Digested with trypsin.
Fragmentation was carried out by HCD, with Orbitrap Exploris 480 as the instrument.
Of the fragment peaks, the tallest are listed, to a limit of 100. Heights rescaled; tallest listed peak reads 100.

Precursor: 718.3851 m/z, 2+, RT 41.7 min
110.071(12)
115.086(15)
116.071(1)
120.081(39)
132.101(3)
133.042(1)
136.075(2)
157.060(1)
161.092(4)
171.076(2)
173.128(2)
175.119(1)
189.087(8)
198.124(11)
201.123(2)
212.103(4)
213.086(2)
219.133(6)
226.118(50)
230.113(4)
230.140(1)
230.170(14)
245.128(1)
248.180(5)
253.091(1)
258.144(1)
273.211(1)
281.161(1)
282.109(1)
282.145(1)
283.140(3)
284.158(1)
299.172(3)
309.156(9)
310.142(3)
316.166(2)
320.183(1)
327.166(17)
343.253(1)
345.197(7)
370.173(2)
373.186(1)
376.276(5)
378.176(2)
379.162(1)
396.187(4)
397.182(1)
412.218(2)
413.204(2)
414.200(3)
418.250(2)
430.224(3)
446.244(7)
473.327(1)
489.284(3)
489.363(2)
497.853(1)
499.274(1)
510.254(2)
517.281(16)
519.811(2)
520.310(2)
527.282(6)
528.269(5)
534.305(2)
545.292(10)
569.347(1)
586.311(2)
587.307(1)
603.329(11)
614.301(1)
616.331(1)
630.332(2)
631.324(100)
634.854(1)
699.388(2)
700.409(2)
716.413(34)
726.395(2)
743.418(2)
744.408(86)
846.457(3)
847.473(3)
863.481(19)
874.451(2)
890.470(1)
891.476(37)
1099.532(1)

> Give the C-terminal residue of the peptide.
L/I (leucine or isoleucine).

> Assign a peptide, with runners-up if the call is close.
(tmt)-DTANLFPQTSL (very high)

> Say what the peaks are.
ion	m/z
b4+	631.32
b5+	744.41
int(PQ)	226.12
immonium F	120.08
b6+	891.48
a5+	716.41
a6+	863.48
int(PQT)	327.17
b3+	517.28
cleaved tag	230.17
int(PQ-CO)	198.12
a4+	603.33
y5+	545.29
int(PQT-H2O)	309.16
int(TS)	189.09
b2+	446.24
b1+	345.20
y5-H2O+	527.28
y2+	219.13
y5-NH3+	528.27
int(TS-CO)	161.09
int(QT-H2O)	212.10
int(QT)	230.11
y1+	132.10
a3+	489.28
int(ANL)	299.17
int(PQTS)	414.20
b6-NH3+	874.45
int(TS-H2O)	171.08
a2+	418.25
b5-H2O+	726.40
y2-H2O+	201.12
b3-H2O+	499.27
y3+	320.18
int(FPQ)	373.19
int(FP)	245.13
b4-NH3+	614.30

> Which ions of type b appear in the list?
b1, b2, b3, b4, b5 and b6.

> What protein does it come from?
Ceruloplasmin (CP, P00450), residues 673 to 683.

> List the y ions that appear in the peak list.
y1, y2, y3 and y5.